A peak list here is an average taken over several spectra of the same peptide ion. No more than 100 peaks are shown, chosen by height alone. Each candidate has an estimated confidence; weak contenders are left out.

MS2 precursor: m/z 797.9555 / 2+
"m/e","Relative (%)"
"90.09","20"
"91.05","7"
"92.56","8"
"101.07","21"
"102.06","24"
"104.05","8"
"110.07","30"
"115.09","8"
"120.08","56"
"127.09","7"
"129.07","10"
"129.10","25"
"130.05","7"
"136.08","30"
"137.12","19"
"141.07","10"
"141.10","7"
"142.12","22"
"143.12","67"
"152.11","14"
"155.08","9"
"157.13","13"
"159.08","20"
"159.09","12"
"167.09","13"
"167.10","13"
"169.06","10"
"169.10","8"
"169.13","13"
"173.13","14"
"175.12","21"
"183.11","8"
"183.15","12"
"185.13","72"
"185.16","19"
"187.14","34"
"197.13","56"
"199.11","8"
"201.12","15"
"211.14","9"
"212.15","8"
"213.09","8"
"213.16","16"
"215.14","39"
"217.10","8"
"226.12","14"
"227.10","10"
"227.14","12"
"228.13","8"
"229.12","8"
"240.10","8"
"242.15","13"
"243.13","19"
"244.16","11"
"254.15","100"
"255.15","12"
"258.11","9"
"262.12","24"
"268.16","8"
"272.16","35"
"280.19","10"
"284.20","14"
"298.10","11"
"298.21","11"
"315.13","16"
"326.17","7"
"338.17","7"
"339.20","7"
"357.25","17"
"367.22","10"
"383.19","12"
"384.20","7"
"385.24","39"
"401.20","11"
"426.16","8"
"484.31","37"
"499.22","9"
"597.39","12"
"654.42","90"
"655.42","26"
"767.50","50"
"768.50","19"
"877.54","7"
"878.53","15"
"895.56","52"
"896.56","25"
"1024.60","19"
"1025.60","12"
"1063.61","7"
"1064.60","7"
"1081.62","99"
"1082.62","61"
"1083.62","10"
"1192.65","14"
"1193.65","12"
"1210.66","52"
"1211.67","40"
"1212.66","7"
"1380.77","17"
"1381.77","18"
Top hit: LTGLEGEQLGIVSLR(+10) (confidence 99%)
PTMs: a heavy SILAC label on R15 | Organism: Escherichia coli
Peak labels: 254.15 [b3-H2O]; 1081.62 [y10]; 654.42 [y6]; 185.13 [y1]; 1082.62 [y10 M+1]; 197.13 [b2-H2O]; 895.56 [y8]; 1210.66 [b12]; 767.50 [y7]; 1211.67 [b12 M+1]; 215.14 [b2]; 385.24 [b4]; 484.31 [y4]; 272.16 [b3]; 187.14 [a2]; 655.42 [y6 M+1]; 896.56 [y8 M+1]; 102.06 [Imm-E]; 101.07 [Imm-Q]; 159.08 [internal TG]; 243.13 [internal LE]; 768.50 [y7 M+1]; 1024.60 [y9]; 185.16 [internal IV-CO]; 1381.77 [y13 M+1]; 357.25 [a4]; 1380.77 [y13]; 315.13 [internal GEQ]; 213.16 [internal IV]; 201.12 [internal SL]; 878.53 [y8-NH3]; 1192.65 [b12-H2O]; 284.20 [internal LGI]; 173.13 [internal SL-CO]; 242.15 [internal QL]; 597.39 [y5]; 255.15 [b3-H2O M+1]; 1193.65 [b12-H2O M+1]; 1025.60 [y9 M+1]; 298.21 [y2]; 244.16 [a3]; 401.20 [internal TGLE]; 1083.62 [y10 M+2]; 141.07 [internal TG-H2O]; 258.11 [internal EQ]; 240.10 [internal EQ-H2O]; 183.11 [internal SL-H2O]; 1063.61 [y10-H2O]; 1212.66 [b12 M+2]; 877.54 [y8-H2O]; 1064.60 [y10-H2O M+1]

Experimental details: The sample originates from Escherichia coli. Fragmented using HCD.